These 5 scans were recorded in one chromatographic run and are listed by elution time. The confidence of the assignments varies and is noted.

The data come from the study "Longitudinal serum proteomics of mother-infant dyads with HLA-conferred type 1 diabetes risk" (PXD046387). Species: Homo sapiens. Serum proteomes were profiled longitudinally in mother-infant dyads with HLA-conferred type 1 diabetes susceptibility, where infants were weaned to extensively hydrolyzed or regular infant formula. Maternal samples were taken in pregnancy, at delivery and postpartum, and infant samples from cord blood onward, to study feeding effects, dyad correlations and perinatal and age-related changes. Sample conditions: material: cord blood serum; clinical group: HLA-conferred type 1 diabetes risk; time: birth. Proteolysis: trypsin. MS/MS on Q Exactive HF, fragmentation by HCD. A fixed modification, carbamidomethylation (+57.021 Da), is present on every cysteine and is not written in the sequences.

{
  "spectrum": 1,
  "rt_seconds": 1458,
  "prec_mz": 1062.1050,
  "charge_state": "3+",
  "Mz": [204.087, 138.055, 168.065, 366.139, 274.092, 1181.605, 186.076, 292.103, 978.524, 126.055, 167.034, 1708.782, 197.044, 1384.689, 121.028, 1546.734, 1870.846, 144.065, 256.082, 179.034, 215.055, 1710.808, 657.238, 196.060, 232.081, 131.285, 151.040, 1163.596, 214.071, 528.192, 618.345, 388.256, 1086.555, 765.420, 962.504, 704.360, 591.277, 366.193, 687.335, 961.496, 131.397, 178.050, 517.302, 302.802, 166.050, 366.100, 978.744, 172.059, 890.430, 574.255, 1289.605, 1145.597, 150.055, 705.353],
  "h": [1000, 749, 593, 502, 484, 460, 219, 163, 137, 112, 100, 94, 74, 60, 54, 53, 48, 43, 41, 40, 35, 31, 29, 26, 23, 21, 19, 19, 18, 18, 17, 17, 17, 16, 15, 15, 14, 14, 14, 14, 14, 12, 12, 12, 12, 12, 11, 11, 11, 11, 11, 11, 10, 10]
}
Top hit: VN(HexNAc4Hex5NeuAc2)FTEIQK picked at isotope +1
P(correct): 90%
Alternative assignments: none found
Modifications: an N-glycan of composition HexNAc4Hex5NeuAc2 on N2 | Protein match: Alpha-fetoprotein (AFP, P02771) | Protein positions: 250-257
Assignments: ox HexNAc fragment 138.055, ox HexNAc fragment 144.065, ox HexNAc-2H2O 168.065, ox HexNAc-H2O 186.076, ox HexNAc 204.087, ox NeuAc-H2O 274.092, ox NeuAc 292.103, ox HexHexNAc 366.139, y3 388.256, y4 517.302, ox Hex2HexNAc 528.192, b5-NH3 574.255, b5 591.277, y5 618.345, ox HexHexNAcNeuAc 657.238, b6-NH3 687.335, b6 704.360, y6 765.420, Y0 978.524, Y1 1181.605, Y2 1384.689, Y3 1546.734, Y4 1708.782, Y5 1870.846

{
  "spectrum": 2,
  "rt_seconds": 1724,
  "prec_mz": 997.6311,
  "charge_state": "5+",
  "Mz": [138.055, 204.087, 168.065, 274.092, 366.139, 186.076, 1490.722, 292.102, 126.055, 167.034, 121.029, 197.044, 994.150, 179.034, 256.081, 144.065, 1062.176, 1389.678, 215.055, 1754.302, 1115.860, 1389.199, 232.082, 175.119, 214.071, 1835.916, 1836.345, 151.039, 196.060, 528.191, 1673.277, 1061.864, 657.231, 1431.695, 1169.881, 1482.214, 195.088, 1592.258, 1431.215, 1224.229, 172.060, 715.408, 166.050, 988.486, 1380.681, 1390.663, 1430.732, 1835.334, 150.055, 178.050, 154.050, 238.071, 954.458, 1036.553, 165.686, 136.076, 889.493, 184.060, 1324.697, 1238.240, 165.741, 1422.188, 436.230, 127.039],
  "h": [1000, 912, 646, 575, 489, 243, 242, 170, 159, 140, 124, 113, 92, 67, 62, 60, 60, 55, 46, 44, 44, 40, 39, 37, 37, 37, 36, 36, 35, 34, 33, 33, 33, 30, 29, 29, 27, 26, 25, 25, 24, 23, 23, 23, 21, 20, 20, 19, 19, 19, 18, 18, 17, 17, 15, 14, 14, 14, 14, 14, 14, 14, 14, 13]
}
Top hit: HGIQYFNN(HexNAc4Hex5NeuAc2)NTQHSSLFMLNEVKR picked at isotope +2
P(correct): 90%
Alternative assignments: none found
Modifications: an N-glycan of composition HexNAc4Hex5NeuAc2 on N8 | Protein match: Kininogen-1 (KNG1, P01042) | Protein positions: 162-184
Assignments: Imm-Y 136.076, ox HexNAc fragment 138.055, ox HexNAc fragment 144.065, ox HexNAc-2H2O 168.065, y1 175.119, ox HexNAc-H2O 186.076, b2 195.088, ox HexNAc 204.087, ox NeuAc-H2O 274.092, ox NeuAc 292.102, ox HexHexNAc 366.139, b4 436.230, ox Hex2HexNAc 528.191, ox HexHexNAcNeuAc 657.231, y7 889.493, Y1+++ 994.150, y8 1036.553, Y3+++ 1115.860, Y4+++ 1169.881, Y1++ 1490.722, Y2++ 1592.258, Y3++ 1673.277, Y4++ 1754.302, Y5++ 1835.334

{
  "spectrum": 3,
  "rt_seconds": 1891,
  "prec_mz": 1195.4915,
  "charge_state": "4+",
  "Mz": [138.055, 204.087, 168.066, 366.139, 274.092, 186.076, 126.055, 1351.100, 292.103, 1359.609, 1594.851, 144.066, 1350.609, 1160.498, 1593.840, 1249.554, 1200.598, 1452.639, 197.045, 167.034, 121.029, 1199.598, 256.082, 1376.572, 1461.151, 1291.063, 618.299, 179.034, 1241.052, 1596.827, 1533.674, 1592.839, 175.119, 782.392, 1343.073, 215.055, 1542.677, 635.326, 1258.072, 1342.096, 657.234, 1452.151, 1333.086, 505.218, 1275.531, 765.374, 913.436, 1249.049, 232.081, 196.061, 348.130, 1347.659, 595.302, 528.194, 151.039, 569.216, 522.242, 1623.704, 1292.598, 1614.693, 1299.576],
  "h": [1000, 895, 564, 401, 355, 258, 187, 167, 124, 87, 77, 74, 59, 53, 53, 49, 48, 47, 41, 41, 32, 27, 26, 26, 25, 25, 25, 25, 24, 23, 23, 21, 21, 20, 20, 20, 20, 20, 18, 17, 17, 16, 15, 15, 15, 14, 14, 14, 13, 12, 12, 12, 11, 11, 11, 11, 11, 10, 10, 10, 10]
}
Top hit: QQQHLFGSNVTDCSGNFCLFR, glycosylated (about 2264 Da of glycan, composition uncertain)
P(correct): 90%
Alternative assignments: none found
Assignments: ox HexNAc fragment 138.055, ox HexNAc fragment 144.066, ox HexNAc-2H2O 168.066, y1 175.119, ox HexNAc-H2O 186.076, ox HexNAc 204.087, ox HexHexNAc 366.139, b4-NH3 505.218, b4 522.242, ox Hex2HexNAc 528.194, y4 595.302, b5-NH3 618.299, b5 635.326, b6-NH3 765.374, b6 782.392, y7 913.436, y9 1160.498, Y0++ 1258.072, y10 1275.531, Y1++ 1359.609, y11 1376.572, Y2++ 1461.151

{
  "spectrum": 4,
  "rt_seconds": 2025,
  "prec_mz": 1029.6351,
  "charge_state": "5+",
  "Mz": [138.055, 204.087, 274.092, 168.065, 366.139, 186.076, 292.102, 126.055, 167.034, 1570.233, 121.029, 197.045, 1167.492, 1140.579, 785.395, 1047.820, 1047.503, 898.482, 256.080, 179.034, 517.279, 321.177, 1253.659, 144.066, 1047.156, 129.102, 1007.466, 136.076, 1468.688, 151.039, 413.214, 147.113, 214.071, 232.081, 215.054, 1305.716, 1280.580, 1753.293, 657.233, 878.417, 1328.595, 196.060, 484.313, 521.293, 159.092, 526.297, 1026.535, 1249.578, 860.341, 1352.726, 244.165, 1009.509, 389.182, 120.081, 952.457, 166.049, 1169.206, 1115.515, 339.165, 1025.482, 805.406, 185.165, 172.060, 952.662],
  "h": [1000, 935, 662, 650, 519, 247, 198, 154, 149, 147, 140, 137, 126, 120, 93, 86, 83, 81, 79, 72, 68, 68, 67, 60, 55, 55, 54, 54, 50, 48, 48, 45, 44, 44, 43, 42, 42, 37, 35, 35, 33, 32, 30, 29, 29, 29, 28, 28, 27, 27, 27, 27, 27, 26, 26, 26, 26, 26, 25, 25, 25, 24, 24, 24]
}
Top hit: LKELPGVCNETMMALWEECKPCLK plus an N-glycan near 2206 Da; its composition is open, taking the precursor as the M+2 isotope peak
P(correct): 90%
Alternative assignments: none found
Assignments: y1-H2O 129.102, ox HexNAc fragment 138.055, ox HexNAc fragment 144.066, y1 147.113, Imm-W 159.092, ox HexNAc-2H2O 168.065, ox HexNAc-H2O 186.076, ox HexNAc 204.087, ox NeuAc-H2O 274.092, ox NeuAc 292.102, ox HexHexNAc 366.139, b4 484.313, y4 517.279, ox HexHexNAcNeuAc 657.233, y6 805.406, Y1+++ 1047.156, b10 1140.579, y9 1249.578, Y0++ 1468.688, Y1++ 1570.233

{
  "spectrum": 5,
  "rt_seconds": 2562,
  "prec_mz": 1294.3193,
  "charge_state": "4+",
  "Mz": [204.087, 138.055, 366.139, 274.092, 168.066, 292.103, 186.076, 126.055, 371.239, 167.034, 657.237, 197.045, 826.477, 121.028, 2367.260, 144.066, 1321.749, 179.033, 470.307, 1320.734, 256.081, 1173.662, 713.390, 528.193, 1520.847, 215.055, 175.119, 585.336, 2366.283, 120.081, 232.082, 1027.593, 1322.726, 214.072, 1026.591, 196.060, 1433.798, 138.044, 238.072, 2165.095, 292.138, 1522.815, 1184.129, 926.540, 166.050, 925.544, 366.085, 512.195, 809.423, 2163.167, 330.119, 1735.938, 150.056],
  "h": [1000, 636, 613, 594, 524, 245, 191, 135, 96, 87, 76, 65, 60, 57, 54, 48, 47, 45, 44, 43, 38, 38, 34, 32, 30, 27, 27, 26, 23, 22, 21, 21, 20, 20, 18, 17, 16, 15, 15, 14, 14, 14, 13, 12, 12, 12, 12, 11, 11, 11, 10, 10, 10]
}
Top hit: not identified